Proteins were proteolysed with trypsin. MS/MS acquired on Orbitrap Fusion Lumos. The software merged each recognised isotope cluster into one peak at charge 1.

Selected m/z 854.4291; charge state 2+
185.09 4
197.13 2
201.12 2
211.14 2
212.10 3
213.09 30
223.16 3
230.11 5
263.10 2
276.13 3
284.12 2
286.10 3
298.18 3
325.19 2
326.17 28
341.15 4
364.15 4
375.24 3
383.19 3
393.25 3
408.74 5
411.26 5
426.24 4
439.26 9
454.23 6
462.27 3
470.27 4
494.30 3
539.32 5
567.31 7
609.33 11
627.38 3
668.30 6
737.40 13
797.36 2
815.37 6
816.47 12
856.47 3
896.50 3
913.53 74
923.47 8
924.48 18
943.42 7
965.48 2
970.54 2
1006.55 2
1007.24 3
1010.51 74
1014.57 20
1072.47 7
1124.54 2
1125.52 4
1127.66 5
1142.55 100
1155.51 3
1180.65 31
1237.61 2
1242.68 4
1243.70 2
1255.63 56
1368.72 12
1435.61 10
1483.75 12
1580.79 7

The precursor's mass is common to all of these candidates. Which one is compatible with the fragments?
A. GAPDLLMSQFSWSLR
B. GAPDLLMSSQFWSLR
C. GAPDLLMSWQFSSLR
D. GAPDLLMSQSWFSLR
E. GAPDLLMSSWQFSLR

Answer: C
b and y ions matched to peaks: 6 for A, 6 for B, 9 for C, 6 for D and 6 for E.

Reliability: 0.99
Peaks accounted for:
b4	341.15
y3	375.24
a5	426.24
b5	454.23
y4	462.27
a6	539.32
b6	567.31
y5	609.33
y6	737.40
y7	923.47
y8	1010.51
y10-NH3	1237.61